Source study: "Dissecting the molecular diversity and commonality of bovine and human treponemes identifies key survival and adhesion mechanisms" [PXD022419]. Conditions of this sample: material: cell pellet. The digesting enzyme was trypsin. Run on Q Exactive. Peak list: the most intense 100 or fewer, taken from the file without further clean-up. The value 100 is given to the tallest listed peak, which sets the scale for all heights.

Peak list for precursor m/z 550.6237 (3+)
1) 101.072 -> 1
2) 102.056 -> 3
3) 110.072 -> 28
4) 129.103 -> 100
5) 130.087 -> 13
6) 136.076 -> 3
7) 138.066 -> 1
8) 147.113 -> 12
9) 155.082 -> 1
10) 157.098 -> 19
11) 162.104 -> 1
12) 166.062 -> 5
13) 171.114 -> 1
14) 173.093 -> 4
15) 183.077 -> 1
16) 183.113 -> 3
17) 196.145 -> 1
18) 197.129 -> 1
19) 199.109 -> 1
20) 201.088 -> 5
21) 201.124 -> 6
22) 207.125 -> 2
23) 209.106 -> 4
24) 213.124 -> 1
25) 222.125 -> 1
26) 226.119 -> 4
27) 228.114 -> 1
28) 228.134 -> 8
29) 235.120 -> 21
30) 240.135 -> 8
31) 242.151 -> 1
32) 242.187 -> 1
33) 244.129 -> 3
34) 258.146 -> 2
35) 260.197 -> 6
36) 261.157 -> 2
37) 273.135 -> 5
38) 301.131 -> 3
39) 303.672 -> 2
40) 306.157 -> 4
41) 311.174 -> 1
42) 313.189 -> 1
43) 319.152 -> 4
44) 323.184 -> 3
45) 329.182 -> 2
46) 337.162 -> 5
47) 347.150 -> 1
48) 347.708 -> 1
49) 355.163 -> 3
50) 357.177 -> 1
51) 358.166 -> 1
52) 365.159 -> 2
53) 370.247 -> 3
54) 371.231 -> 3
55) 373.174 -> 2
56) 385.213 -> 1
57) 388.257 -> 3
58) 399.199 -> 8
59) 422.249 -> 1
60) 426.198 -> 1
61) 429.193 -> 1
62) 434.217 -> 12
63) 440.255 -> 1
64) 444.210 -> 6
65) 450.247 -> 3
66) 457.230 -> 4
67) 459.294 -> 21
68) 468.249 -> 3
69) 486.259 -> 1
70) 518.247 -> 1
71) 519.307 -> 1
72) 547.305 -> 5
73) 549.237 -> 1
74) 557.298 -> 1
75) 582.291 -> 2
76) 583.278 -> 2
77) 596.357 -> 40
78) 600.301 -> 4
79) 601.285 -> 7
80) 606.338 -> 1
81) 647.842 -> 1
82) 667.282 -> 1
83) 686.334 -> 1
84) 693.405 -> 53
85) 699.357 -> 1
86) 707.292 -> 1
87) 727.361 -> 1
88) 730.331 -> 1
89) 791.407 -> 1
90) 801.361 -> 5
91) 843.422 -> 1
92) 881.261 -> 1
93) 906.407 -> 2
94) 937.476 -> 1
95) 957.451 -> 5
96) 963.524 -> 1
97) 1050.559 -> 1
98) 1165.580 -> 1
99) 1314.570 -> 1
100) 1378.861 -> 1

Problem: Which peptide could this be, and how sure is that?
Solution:
1. GVAEKDLEDPHAQIK (prob. 0.99)

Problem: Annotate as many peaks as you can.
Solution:
101.072,imm(Q)
102.056,imm(E)
110.072,imm(H)
129.103,a2
130.087,y1-17
147.113,y1
157.098,b2
171.114,VA internal
173.093,AE-28 internal
183.077,AE-18 internal
201.088,AE internal
207.125,PH-28 internal
209.106,HA internal
228.134,b3
235.120,PH internal
240.135,EK-18 internal
242.151,QI internal
242.187,y2-18
244.129,KD internal
258.146,EK internal
260.197,y2
306.157,PHA internal
313.189,AQI internal
329.182,a4
337.162,HAQ internal
355.163,EKD-18 internal
357.177,b4
370.247,y3-18
371.231,y3-17
373.174,EKD internal
388.257,y3
434.217,PHAQ internal
444.210,AEKD internal
450.247,HAQI internal
459.294,y4
468.249,b5-17
486.259,EKDL internal
582.291,b6-18
583.278,b6-17
596.357,y5
600.301,b6
693.405,y6
791.407,y7-17
937.476,y8
957.451,b9
1050.559,y9
1165.580,y10

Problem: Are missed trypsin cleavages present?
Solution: The number of missed sites is 1: after K5.

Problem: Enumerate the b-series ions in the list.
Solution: b2, b3, b4, b6 and b9.